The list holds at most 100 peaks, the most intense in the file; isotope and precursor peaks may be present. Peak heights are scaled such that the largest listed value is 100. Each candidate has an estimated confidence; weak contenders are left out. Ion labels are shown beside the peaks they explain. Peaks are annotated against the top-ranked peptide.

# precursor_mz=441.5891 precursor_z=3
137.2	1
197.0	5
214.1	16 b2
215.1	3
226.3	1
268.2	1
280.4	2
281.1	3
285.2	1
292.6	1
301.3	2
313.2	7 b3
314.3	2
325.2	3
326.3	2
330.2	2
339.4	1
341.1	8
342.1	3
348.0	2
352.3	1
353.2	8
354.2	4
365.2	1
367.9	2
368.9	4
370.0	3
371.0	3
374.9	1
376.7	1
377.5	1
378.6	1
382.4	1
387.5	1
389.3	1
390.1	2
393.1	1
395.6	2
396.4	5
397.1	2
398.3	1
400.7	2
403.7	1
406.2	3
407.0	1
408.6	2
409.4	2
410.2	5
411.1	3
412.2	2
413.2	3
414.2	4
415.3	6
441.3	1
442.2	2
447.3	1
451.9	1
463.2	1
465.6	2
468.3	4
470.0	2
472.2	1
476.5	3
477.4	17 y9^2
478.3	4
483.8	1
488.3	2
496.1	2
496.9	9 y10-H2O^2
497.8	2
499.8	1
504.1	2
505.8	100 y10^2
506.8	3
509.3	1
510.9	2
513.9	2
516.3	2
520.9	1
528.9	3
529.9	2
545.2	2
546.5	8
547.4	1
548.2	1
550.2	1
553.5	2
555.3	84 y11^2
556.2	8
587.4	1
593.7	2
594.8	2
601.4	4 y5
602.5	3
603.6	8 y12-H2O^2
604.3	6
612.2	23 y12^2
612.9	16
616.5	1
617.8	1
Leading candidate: VNVGAGSHPNK(+8.01)VK(+8.01)
Match confidence: very strong, 99%
Runners-up: none
Mods: a heavy SILAC label on K11 and a heavy SILAC label on K13; Monoisotopic mass: 1321.7437 Da; Bonds covered: 5 of 12; Protein: Filamin-A (FLNA, P21333); Protein's organism: Homo sapiens; Order not fixed by the main ion series: A5-H8, P9-K13

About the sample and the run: organism=Homo sapiens. Sample conditions: strain: RPE-1; material: cell lysate; extract: GFP nanotrap immunoprecipitation; silac channels: GFP (light), GFP-SNX3 (medium), GFP-SNX12 (heavy). Digested with trypsin. Spectra were acquired by CID fragmentation; the instrument was LTQ Orbitrap Velos. MS2 resolution: low (0.5 m/z tolerance).